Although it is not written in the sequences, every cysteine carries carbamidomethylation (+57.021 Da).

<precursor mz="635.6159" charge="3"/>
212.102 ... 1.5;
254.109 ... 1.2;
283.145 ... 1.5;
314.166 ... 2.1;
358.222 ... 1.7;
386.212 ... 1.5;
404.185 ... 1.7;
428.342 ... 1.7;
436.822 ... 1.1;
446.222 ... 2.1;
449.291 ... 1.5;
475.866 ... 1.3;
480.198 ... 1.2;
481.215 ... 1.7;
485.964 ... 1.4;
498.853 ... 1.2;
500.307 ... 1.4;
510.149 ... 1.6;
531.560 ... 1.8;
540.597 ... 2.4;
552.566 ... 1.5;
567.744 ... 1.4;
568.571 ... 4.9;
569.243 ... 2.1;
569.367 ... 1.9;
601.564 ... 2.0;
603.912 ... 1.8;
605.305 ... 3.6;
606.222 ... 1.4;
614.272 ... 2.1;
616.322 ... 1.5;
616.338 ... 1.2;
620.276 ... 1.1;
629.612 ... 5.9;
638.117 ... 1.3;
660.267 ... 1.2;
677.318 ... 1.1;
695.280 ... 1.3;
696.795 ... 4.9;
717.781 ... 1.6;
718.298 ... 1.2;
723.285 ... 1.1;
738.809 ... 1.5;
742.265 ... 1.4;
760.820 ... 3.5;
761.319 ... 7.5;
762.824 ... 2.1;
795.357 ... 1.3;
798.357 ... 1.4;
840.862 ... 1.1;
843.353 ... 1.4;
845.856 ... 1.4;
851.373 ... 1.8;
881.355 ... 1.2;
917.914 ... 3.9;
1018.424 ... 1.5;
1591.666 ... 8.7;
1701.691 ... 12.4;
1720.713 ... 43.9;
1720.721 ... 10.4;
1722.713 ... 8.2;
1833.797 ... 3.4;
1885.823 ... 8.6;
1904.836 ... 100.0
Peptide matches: unknown
Precursor neutral mass: 1903.826 Da

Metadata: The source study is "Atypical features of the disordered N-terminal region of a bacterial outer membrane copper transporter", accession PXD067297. Material from Caulobacter vibrioides NA1000 was analysed. Experimental condition: strain: NA1000; medium: PYE. Enzymatic digestion was performed using trypsin. Instrument for these spectra: timsTOF Pro.